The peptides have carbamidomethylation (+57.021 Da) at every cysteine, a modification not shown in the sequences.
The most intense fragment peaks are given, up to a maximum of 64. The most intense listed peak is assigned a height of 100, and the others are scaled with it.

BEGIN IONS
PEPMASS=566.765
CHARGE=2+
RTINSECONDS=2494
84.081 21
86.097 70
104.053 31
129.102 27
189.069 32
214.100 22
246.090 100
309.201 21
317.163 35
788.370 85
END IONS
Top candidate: MGGVPVDNMGR, 90%
Formula: C45H77N15O15S2
Cleavages seen: 3 of 10
Observed mass: 1131.515 Da
Fragment ions:
104.053 imm M
189.069 b2
246.090 b3
788.370 y7

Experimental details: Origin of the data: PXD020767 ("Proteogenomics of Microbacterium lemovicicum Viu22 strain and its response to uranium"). Sample origin: Microbacterium sp. LEw-1055. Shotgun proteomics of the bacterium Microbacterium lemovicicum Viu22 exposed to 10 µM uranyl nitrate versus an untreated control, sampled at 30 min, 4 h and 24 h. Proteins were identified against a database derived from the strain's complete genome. Experimental condition: strain: Viu22. The proteins were cleaved with trypsin. The instrument used was Q Exactive HF.